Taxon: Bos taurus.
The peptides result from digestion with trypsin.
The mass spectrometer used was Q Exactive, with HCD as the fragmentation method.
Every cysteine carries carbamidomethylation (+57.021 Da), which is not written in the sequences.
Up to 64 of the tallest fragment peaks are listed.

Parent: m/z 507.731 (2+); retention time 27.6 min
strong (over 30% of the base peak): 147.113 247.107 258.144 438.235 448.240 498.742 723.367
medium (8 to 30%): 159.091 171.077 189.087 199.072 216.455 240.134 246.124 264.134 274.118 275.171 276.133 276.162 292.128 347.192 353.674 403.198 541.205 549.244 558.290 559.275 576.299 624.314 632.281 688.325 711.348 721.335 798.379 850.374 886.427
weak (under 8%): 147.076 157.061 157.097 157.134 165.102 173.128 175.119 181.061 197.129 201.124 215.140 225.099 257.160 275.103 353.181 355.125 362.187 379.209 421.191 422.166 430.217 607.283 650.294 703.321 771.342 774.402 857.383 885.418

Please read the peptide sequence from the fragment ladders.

Precursor m/z 507.731, charge 2+, neutral mass 1013.447 Da.

y-ion series, C-terminus onward, starting at 19.018 (water plus a proton):
y1 147.113: +128.095 = K
y2 275.171: +128.058 = Q
y3 438.235: +163.064 = Y
y4 624.314: +186.079 = W
y5 711.348: +87.034 = S
y6 798.379: +87.031 = S
y7 885.418: +87.039 = S
What is left from the last y ion to MH+: 129.04 = E

Peptide: ESSSWYQK | calculated mass: 1013.445 Da.

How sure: very strong, 99%
Fragment assignments: 147.11: y1; 159.09: Imm-W; 189.09: a2; 199.07: b2-H2O; 257.16: y2-H2O; 258.14: y2-NH3; 275.17: y2; 438.24: y3; 607.28: y4-NH3; 624.31: y4; 711.35: y5; 798.38: y6; 885.42: y7